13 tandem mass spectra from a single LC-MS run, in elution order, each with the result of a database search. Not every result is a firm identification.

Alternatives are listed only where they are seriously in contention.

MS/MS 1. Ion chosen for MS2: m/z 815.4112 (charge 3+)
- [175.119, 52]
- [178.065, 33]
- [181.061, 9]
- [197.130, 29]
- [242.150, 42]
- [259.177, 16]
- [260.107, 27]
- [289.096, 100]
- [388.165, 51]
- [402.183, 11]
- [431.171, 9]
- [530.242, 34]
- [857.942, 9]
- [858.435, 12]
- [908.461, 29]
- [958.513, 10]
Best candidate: AAVC[+57.0215]QVTGAVPGFGHNVSHSHRR
Probability: 90%
Annotation:
ion	m/z
y1	175.119
y16++	857.942
y17++	908.461
b3	242.150
b4	402.183
b5	530.242
int(VC[+57.0215]Q)	388.165

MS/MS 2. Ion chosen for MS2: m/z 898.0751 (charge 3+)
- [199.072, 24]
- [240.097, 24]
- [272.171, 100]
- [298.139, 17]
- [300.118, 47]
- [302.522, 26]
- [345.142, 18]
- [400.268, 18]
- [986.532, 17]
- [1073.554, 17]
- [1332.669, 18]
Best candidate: TSEQSVEPEASSEEESSPETTAKPR
Probability: 60%
Annotation:
ion	m/z
y2	272.171
y3	400.268
y9	986.532
y10	1073.554
b3-H2O	300.118
int(PEA)	298.139
int(SEQ)	345.142

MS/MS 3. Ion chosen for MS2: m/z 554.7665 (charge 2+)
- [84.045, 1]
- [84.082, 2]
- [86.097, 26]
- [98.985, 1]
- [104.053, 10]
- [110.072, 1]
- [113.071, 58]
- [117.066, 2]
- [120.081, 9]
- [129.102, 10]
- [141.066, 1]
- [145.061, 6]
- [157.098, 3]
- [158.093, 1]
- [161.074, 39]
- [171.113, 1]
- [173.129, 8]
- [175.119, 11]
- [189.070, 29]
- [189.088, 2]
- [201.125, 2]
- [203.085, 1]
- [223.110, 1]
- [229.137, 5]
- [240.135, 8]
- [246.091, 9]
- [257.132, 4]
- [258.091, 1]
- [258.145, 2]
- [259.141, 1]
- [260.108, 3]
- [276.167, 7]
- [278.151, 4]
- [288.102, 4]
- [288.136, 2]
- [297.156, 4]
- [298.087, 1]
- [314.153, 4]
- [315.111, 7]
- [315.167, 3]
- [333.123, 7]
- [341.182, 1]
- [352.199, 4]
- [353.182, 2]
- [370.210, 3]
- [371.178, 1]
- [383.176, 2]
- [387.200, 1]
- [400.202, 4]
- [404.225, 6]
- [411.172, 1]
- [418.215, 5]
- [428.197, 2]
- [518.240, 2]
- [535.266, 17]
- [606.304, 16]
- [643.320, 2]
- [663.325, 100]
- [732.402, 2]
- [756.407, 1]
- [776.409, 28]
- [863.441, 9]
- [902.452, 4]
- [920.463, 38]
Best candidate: GMGSLGAMQTR
Probability: 99%
Annotation:
ion	m/z
y1	175.119
y2	276.167
y3	404.225
y4	535.266
y5	606.304
y6	663.325
y7	776.409
y8	863.441
y9	920.463
b2	189.070
b3	246.091
b4	333.123
y1-NH3	158.093
y2-NH3	259.141
y3-NH3	387.200
y4-NH3	518.240
y9-H2O	902.452
b4-H2O	315.111
b5-H2O	428.197
a2	161.074
int(GS-CO)	117.066
int(GS)	145.061
int(LG)	171.113
int(SL-CO)	173.129
int(SL)	201.125
int(AM)	203.085
int(GSL-H2O)	240.135
int(GSL)	258.145
int(MQ)	260.108
int(GSLG)	315.167
Imm-Q-NH3	84.045
Imm-L/I	86.097
Imm-M	104.053

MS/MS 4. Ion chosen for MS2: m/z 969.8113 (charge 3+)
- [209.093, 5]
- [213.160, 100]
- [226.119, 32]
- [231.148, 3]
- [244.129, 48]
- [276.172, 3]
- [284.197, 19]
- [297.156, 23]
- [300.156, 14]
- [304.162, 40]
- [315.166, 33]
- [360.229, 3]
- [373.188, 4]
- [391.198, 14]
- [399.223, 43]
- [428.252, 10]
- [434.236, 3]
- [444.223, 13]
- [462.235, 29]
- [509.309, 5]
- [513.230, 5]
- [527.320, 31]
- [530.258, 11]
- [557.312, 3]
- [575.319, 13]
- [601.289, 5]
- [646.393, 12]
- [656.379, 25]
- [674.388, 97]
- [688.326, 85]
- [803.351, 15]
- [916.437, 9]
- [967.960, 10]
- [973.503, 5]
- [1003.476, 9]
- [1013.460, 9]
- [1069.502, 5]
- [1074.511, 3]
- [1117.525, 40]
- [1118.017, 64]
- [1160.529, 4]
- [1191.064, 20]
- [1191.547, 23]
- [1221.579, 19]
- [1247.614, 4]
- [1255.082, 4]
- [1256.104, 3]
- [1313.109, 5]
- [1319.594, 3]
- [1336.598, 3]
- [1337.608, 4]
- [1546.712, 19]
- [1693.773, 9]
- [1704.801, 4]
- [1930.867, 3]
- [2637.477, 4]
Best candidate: VLADKFPSDTNVQRDFASIDSAPEER
Probability: 99%
Annotation:
ion	m/z
y2	304.162
y4	530.258
y5	601.289
y6	688.326
y7	803.351
y8	916.437
y9	1003.476
y10	1074.511
y11	1221.579
y12	1336.598
y17++	967.960
y20++	1117.525
y21++	1191.064
y22++	1255.082
b2	213.160
b3	284.197
b4	399.223
b5	527.320
b6	674.388
b9	973.503
y4-NH3	513.230
y12-NH3	1319.594
b5-H2O	509.309
b6-H2O	656.379
a6	646.393
int(DK)	244.129
int(KF)	276.172
int(LAD)	300.156
int(ADK)	315.166
int(DKF)	391.198
int(LADK)	428.252
int(ADKF)	462.235
y20++ 13C	1118.017
y12 13C	1337.608

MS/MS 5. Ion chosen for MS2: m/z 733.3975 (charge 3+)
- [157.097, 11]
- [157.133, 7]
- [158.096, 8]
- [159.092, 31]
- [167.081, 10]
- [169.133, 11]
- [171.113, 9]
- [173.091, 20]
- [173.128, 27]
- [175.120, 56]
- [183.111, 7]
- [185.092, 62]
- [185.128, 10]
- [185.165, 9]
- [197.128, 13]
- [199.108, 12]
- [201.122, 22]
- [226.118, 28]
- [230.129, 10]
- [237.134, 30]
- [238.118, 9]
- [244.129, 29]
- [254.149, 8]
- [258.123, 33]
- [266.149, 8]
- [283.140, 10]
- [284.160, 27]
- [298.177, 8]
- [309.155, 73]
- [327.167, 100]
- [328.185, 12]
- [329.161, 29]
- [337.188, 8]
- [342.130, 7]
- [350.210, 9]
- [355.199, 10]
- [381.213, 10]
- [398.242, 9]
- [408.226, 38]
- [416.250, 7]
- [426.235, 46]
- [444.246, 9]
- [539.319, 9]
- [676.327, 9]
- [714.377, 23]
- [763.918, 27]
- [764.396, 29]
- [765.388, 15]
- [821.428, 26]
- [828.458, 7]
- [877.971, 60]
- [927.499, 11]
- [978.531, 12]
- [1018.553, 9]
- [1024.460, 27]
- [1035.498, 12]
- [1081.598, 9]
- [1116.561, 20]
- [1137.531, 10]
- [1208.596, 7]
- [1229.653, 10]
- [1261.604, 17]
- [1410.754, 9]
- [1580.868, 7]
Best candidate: AATTVLDVPVEAGESLGTGVRR
Probability: 90%
Annotation:
ion	m/z
y1	175.120
y14++	714.377
y15++	763.918
y16++	821.428
y17++	877.971
y18++	927.499
b3	244.129
b5	444.246
y8-NH3	828.458
y14-NH3	1410.754
b3-H2O	226.118
b4-H2O	327.167
b5-H2O	426.235
b6-H2O	539.319
a5	416.250
int(VLD)	328.185

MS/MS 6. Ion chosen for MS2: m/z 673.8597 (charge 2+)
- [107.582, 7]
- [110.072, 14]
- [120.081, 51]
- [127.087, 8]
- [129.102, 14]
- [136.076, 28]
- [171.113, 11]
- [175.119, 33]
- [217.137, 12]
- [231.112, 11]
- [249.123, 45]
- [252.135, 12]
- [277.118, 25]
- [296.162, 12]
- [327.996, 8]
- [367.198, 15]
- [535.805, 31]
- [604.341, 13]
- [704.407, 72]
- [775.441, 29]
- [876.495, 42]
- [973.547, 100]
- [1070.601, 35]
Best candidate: EFPPTAPYLVGR
Probability: 99%
Annotation:
ion	m/z
y1	175.119
y6	704.407
y7	775.441
y8	876.495
y9	973.547
y10	1070.601
y10++	535.805
b2	277.118
a2	249.123
int(PPT)	296.162
int(PPTA)	367.198
Imm-F	120.081
Imm-Y	136.076

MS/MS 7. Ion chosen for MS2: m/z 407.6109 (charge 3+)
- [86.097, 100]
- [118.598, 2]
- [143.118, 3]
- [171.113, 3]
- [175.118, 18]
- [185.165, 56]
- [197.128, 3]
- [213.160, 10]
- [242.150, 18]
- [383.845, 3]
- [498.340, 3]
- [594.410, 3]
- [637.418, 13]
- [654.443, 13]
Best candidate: LVAGLLPLLRR
Probability: 90%
Annotation:
ion	m/z
y1	175.118
y5	654.443
b2	213.160
y5-NH3	637.418
a2	185.165
int(VA-CO)	143.118
int(VA)	171.113
int(AGL)	242.150
Imm-L/I	86.097

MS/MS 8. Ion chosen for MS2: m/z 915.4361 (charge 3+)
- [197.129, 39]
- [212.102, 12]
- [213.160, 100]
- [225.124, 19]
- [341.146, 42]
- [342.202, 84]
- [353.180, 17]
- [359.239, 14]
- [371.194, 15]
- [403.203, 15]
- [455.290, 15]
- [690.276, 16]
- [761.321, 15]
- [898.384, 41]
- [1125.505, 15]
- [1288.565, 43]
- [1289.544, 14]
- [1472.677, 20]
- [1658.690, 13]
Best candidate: VIELQPNEYADAIYNLHQDDNNR
Probability: 90%
Annotation:
ion	m/z
y3	403.203
y6	761.321
y7	898.384
y9	1125.505
y10	1288.565
y12	1472.677
b2	213.160
b3	342.202
b4	455.290
int(PN)	212.102
int(PNE)	341.146
int(ELQ-H2O)	353.180
int(ELQ)	371.194
int(PNEYAD)	690.276

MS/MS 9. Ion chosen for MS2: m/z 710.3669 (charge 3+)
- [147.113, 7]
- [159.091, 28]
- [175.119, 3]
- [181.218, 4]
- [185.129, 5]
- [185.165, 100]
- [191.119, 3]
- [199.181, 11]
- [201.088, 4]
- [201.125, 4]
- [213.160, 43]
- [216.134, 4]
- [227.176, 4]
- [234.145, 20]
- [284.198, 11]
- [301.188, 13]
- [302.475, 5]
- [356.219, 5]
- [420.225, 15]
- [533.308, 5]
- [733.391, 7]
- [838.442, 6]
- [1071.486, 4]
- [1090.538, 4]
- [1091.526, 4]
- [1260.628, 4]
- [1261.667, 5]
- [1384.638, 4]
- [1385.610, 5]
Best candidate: LVAFTAEHGIDEIAELWSK
Probability: 99%
Annotation:
ion	m/z
y1	147.113
y2	234.145
y3	420.225
y4	533.308
y6	733.391
y9	1090.538
b2	213.160
b3	284.198
y2-H2O	216.134
a2	185.165
int(IA)	185.129
int(AE)	201.088
Imm-W	159.091

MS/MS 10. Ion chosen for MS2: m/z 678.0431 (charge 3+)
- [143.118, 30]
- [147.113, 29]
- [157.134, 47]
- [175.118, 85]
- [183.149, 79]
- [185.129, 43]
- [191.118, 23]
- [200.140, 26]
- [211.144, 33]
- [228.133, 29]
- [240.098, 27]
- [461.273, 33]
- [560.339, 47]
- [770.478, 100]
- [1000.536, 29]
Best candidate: LAAFFELVQQDPIVSQVK
Probability: 90%
Annotation:
ion	m/z
y1	147.113
y4	461.273
y5	560.339
y7	770.478
b2	185.129
a2	157.134
int(PI-CO)	183.149
int(VQ-CO)	200.140
int(PI)	211.144
int(VQ)	228.133

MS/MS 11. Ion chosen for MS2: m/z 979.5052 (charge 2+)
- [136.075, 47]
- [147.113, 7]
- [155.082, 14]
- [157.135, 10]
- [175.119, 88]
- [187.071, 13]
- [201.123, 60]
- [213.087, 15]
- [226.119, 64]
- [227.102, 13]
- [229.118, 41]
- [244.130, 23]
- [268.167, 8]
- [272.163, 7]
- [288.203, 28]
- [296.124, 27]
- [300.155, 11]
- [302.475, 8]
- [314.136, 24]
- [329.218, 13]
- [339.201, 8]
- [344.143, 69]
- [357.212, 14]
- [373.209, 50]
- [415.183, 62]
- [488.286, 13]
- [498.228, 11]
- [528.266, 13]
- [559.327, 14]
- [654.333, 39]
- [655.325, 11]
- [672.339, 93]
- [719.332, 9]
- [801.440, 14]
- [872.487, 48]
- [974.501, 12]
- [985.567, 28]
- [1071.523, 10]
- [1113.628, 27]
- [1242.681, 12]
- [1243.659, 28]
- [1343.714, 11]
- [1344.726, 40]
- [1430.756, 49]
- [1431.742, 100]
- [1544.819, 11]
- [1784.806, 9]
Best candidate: DLDALSTEQLAELAAEIR
Probability: 99%
Annotation:
ion	m/z
y1	175.119
y2	288.203
y4	488.286
y5	559.327
y7	801.440
y8	872.487
y9	985.567
y10	1113.628
y11	1242.681
y12	1343.714
y13	1430.756
b2	229.118
b3	344.143
b4	415.183
b5	528.266
a2	201.123
int(DA)	187.071
int(ALS)	272.163
int(LDA)	300.155
int(ALST)	373.209

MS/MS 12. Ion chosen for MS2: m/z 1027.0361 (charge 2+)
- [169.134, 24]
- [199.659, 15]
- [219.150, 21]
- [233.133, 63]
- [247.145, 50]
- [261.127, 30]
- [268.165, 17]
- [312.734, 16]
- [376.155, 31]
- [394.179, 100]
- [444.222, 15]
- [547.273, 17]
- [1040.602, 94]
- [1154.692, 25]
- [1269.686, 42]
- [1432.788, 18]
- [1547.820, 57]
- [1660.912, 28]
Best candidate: FVM[+15.9949]IDYDLPVALLDDAVK
Probability: 60%
Annotation:
ion	m/z
y5	547.273
y10	1040.602
b2	247.145
b3	394.179
a2	219.150
int(M[+15.9949]I-CO)	233.133
int(M[+15.9949]I)	261.127
int(PVA)	268.165
int(M[+15.9949]ID)	376.155

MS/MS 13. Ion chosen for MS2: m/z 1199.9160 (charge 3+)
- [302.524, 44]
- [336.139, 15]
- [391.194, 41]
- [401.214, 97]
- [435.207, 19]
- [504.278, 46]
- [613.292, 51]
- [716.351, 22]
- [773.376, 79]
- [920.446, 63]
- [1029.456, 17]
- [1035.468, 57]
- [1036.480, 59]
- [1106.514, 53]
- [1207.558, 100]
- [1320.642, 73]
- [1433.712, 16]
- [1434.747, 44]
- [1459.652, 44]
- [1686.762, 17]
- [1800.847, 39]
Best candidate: GMFVKPTIDETTWEDLETALITADFGPDISER
Probability: 90%
Annotation:
ion	m/z
y3	391.194
y4	504.278
y6	716.351
y7	773.376
y8	920.446
y9	1035.468
y10	1106.514
y11	1207.558
y13	1433.712
b3	336.139
b4	435.207
b12	1320.642
y9 13C	1036.480

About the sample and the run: organism=Microbacterium sp. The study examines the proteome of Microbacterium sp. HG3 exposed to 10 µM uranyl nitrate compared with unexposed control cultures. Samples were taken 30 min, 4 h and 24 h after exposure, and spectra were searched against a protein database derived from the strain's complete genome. The sample: strain: HG3. The digest was prepared with trypsin. Tandem mass spectra were obtained on Q Exactive HF.